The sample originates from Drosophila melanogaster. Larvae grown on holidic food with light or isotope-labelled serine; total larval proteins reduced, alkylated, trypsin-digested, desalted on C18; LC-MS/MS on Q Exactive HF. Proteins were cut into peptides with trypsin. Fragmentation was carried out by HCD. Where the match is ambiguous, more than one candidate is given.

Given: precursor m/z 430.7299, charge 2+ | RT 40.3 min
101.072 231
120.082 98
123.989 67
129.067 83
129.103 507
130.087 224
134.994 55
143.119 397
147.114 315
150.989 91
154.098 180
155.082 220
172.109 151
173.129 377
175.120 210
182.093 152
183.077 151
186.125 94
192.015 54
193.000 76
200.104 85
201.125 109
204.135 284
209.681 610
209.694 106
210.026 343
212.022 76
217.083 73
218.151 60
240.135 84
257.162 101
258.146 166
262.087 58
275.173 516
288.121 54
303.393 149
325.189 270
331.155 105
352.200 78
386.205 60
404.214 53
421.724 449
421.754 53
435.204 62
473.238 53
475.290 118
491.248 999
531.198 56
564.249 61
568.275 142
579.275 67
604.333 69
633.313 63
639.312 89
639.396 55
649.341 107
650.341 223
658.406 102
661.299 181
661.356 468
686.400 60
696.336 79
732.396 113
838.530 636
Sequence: QAGISEAGK, probability 99%
Modified residues: none; Formula: C35H61N11O14; Calculated monoisotopic mass: 859.4399 Da; Backbone bonds with an ion: 8 of 8; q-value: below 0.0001; Protein's organism: Drosophila melanogaster; Neutral mass: 859.445 Da; Stretches of unproven order: none
Assigned peaks: a1 at 101.072 | internal-AG at 129.067 | y1-H2O at 129.103 | y1-NH3 at 130.087 | y1 at 147.114 | a2 at 172.109 | internal-IS-CO at 173.129 | b2-H2O at 182.093 | b2-NH3 at 183.077 | y2-H2O at 186.125 | b2 at 200.104 | internal-IS at 201.125 | y2 at 204.135 | internal-SE at 217.083 | y3-H2O at 257.162 | y3-NH3 at 258.146 | y3 at 275.173 | internal-SEA at 288.121 | b4-H2O at 352.200 | y4-H2O at 386.205 | y4 at 404.214 | parent-H2O^2+ at 421.724 | y5-H2O at 473.238 | y5 at 491.248 | b6-H2O at 568.275 | y6 at 604.333 | b7-H2O at 639.312 | y7 at 661.356 | b8-H2O at 696.336 | y8 at 732.396